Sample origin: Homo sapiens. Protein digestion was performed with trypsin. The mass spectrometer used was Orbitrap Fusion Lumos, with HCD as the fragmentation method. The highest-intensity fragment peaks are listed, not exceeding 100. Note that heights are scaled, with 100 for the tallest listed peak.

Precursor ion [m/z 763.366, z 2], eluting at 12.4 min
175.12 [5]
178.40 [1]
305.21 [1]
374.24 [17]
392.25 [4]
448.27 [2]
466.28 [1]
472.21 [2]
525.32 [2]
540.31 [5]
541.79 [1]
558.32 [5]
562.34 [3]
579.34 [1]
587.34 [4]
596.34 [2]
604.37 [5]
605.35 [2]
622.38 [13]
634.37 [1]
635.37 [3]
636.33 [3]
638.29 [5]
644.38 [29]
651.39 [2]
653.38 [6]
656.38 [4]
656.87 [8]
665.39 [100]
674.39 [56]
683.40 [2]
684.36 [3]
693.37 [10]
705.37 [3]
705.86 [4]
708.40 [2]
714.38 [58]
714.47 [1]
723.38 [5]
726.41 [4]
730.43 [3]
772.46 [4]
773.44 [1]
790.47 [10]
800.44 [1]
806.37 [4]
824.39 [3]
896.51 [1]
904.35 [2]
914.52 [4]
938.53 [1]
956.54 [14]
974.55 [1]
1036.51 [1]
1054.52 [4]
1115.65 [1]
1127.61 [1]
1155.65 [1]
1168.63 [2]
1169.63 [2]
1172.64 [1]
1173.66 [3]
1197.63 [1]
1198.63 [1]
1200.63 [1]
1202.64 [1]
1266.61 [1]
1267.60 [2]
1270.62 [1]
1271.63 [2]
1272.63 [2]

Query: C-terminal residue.
R = arginine.

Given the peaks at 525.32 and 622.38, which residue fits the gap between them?
Difference 97.06, in line with proline (P) (residue mass 97.05).

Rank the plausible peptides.
* (+304.21)-S(+79.97)PS(+79.97)PAPPPRR [almost certain]

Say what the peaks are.
175.12 y1, 525.32 y4, 622.38 y5, 790.47 y7, 1054.52 y9, 472.21 b1, 904.35 b5, 605.35 y5-NH3, 773.44 y7-NH3, 956.54 y9-H3PO4, 1036.51 y9-H2O, 638.29 b3-H3PO4, 806.37 b5-H3PO4, 714.38 p-H3PO4++, 448.27 internal PPPR, 305.21 intact tag

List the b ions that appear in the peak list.
b1 and b5.

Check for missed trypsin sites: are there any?
1, C-terminal to R9.

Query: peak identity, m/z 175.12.
The peak at m/z 175.12 is y1: the last residue (R), charge 1+.